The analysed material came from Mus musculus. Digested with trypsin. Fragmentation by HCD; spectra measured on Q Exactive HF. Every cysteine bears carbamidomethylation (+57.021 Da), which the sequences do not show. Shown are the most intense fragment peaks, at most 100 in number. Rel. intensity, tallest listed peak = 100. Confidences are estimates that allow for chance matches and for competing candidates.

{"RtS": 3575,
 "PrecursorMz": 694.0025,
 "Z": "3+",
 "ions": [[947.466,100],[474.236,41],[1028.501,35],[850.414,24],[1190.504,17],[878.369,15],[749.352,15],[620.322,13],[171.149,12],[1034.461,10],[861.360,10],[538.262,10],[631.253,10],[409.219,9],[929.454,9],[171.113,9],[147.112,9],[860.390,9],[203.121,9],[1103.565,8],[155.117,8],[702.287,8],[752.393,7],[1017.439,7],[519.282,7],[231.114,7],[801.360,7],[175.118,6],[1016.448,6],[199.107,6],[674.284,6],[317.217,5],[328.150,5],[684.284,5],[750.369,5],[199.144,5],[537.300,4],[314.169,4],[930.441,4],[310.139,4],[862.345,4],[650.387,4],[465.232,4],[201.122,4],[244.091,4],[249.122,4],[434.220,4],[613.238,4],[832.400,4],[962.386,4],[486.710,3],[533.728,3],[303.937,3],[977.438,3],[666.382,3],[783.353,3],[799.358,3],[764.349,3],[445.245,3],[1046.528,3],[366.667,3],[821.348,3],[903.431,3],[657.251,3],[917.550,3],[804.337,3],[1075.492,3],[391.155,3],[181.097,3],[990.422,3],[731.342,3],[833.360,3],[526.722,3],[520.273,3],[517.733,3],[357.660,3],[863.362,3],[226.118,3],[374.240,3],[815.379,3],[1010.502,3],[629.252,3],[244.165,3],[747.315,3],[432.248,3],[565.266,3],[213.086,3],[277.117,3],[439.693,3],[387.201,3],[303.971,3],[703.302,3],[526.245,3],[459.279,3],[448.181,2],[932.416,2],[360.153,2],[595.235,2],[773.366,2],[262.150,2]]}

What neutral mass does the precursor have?
Subtract 1.00728 from the m/z and multiply the result by 3: 2078.986 Da.

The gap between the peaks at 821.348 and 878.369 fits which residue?
The residue mass of glycine (G) is 57.021, which matches the gap of 57.021.

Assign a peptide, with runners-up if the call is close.
VMAENEFGVGVPTETSDAVK
Reliability: 99%
Other possibilities: nothing close

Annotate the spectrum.
147.112 (y_1), 317.217 (y_3), 432.248 (y_4), 519.282 (y_5), 620.322 (y_6), 850.414 (y_8), 947.466 (y_9), 474.236 (y_9++), 1046.528 (y_10), 1103.565 (y_11), 231.114 (b_2), 674.284 (b_6), 821.348 (b_7), 878.369 (b_8), 977.438 (b_9), 1034.461 (b_10), 832.400 (y_8-H2O), 929.454 (y_9-H2O), 930.441 (y_9-NH3), 465.232 (y_9-H2O++), 657.251 (b_6-NH3), 1016.448 (b_10-H2O), 1017.439 (b_10-NH3), 203.121 (a_2), 171.113 (internal AV), 181.097 (internal PT-H2O), 199.107 (internal PT), 244.091 (internal EN), 249.122 (internal EF-CO), 277.117 (internal EF), 310.139 (internal PTE-H2O), 328.150 (internal PTE), 448.181 (internal NEFG), 631.253 (internal PTETSD)

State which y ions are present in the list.
y1, y3, y4, y5, y6, y8, y9, y10 and y11.